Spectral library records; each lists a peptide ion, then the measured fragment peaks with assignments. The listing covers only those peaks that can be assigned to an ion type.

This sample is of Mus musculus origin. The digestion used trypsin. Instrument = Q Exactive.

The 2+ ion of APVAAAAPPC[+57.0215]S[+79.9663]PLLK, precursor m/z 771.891
129.10 90 y1-18
141.10 357 a2
147.11 77 y1
167.12 43 PP-28 internal
169.10 622 b2
169.13 394 PV-28 internal
195.11 57 PP internal
197.13 369 PV internal
214.12 171 AAA internal
240.13 128 AAP internal
242.15 71 VAA internal
250.15 178 b3-18
260.20 72 y2
268.17 999 b3
285.16 313 AAAA internal
311.17 156 AAAP internal
311.21 248 a4
339.20 904 b4
355.14 79 PPC[+57.0215] internal
382.25 285 a5
410.24 653 b5
453.28 214 a6
470.33 346 y4
481.28 726 b6
522.14 86 PPC[+57.0215]S[+79.9663] internal
524.32 91 a7
539.35 101 y5-98
552.32 207 b7
732.28 147 PPC[+57.0215]S[+79.9663]PL internal
796.43 82 y7-98
893.49 858 y8-98
964.53 146 y9-98
973.46 157 y8-18
991.47 662 y8
1035.57 96 y10-98
1062.50 42 y9
1106.60 100 y11-98
1133.54 66 y10
1177.64 79 y12-98
Est. probability: 99%